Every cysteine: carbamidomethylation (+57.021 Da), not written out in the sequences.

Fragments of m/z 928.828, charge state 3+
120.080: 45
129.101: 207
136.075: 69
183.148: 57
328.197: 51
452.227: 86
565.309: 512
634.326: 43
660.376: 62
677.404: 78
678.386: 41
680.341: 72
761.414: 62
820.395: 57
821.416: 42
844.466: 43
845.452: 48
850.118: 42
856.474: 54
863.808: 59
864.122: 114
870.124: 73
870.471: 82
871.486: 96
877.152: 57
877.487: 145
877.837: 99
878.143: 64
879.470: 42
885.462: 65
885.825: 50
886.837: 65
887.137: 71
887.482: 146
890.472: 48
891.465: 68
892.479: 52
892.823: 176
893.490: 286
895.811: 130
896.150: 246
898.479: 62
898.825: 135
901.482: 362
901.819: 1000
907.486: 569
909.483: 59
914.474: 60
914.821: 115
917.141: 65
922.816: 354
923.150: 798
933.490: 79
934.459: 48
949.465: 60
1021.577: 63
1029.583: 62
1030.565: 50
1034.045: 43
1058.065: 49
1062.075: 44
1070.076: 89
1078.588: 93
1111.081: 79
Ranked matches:
1. KVFERCELARTLKRLGM(ox)DGYRGI (prob. 60%)
Peaks accounted for:
120.080: 45 <F immonium>
129.101: 207 <?>
136.075: 69 <Y immonium>
183.148: 57 <?>
328.197: 51 <y3-17>
452.227: 86 <?>
565.309: 512 <y5>
634.326: 43 <?>
660.376: 62 <b5>
677.404: 78 <?>
678.386: 41 <?>
680.341: 72 <y6>
761.414: 62 <?>
820.395: 57 <y8-64>
821.416: 42 <?>
844.466: 43 <?>
845.452: 48 <?>
850.118: 42 <?>
856.474: 54 <?>
863.808: 59 <?>
864.122: 114 <?>
870.124: 73 <?>
870.471: 82 <?>
871.486: 96 <?>
877.152: 57 <?>
877.487: 145 <?>
877.837: 99 <?>
878.143: 64 <?>
879.470: 42 <?>
885.462: 65 <?>
885.825: 50 <?>
886.837: 65 <?>
887.137: 71 <?>
887.482: 146 <?>
890.472: 48 <?>
891.465: 68 <?>
892.479: 52 <?>
892.823: 176 <?>
893.490: 286 <?>
895.811: 130 <?>
896.150: 246 <?>
898.479: 62 <?>
898.825: 135 <?>
901.482: 362 <?>
901.819: 1000 <?>
907.486: 569 <?>
909.483: 59 <?>
914.474: 60 <?>
914.821: 115 <?>
917.141: 65 <?>
922.816: 354 <p-18^3>
923.150: 798 <p-17^3>
933.490: 79 <?>
934.459: 48 <?>
949.465: 60 <b7>
1021.577: 63 <?>
1029.583: 62 <?>
1030.565: 50 <?>
1034.045: 43 <?>
1058.065: 49 <?>
1062.075: 44 <?>
1070.076: 89 <?>
1078.588: 93 <?>
1111.081: 79 <?>

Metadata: The material is from Homo sapiens. The workflow contained no protease digestion step. Instrument and fragmentation method: Orbitrap Eclipse, HCD.